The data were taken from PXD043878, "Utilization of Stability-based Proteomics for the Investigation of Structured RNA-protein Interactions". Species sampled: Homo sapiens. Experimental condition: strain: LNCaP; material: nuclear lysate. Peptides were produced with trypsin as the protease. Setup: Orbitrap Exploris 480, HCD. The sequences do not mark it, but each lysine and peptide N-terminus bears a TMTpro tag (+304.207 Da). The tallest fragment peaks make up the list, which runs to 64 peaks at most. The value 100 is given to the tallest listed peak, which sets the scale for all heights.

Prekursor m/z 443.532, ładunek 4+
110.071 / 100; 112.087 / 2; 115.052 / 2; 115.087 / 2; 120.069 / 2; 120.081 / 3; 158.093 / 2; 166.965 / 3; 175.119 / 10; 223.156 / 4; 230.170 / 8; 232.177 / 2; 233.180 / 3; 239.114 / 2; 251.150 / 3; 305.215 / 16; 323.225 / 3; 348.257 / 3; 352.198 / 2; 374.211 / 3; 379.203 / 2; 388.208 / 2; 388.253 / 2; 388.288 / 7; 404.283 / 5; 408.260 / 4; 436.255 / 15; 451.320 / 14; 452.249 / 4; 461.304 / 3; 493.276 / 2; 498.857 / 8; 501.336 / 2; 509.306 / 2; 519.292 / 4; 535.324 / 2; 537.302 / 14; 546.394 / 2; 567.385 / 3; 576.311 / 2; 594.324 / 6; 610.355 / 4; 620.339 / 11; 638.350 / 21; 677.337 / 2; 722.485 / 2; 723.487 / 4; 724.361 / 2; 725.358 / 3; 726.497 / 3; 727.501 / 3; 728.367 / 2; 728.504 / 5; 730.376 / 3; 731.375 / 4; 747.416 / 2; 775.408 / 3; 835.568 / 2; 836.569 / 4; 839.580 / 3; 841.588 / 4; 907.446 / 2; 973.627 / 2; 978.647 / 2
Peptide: MTTHLKK (99%)
Formula: C61[13C]21H142N14[15N]6O19S | Matched intensity: 64% | Bonds covered: 5 of 6 | From protein: Small ubiquitin-related modifier 1 (SUMO1, P63165) | Position in protein: 40-46 | Protein's organism: Homo sapiens
Assigned peaks:
110.071 H immonium
223.156 int(HL-CO)
239.114 int(TH)
251.150 int(HL)
305.215 tag ion
352.198 int(THL)
379.203 b4-H2O(2+)
388.208 b4(2+)
408.260 a1
436.255 b1
451.320 y1
498.857 y3(2+)
509.306 a2
519.292 b2-H2O
537.302 b2
546.394 int(LK)
567.385 y4(2+)
610.355 a3
620.339 b3-H2O
638.350 b3
747.416 a4
775.408 b4